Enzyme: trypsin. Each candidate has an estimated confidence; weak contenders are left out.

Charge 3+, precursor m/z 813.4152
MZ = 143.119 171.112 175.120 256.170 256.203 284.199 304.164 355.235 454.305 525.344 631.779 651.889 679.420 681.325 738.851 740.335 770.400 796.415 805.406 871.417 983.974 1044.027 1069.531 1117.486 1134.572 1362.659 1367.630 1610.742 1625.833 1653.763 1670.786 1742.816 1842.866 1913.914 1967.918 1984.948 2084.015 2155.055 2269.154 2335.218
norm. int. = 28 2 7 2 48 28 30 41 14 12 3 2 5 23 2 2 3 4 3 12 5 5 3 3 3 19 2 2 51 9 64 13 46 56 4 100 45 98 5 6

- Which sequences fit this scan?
    (+57.02)-LLAVAATAPPDAPNREEVFDER 90%

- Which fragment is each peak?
  175.120: y1, 304.164: y2, 681.325: y11++, 738.851: y12++, 1670.786: y14, 871.417: y15++, 1842.866: y16, 1913.914: y17, 1984.948: y18, 2084.015: y19, 2155.055: y20, 1134.572: y21++, 171.112: b1, 284.199: b2, 355.235: b3, 454.305: b4, 525.344: b5, 1653.763: y14-NH3, 1967.918: y18-NH3, 983.974: y18-H2O++, 679.420: b7-H2O, 143.119: a1, 256.203: a2

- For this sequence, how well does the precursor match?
  Calculated m/z: 813.4152; error: 0.0 ppm.

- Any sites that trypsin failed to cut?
  It contains 1, located after R15.

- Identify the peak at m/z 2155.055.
  m/z 2155.055 represents y20, namely the last 20 residues (AVAATAPPDAPNREEVFDER), charge 1+.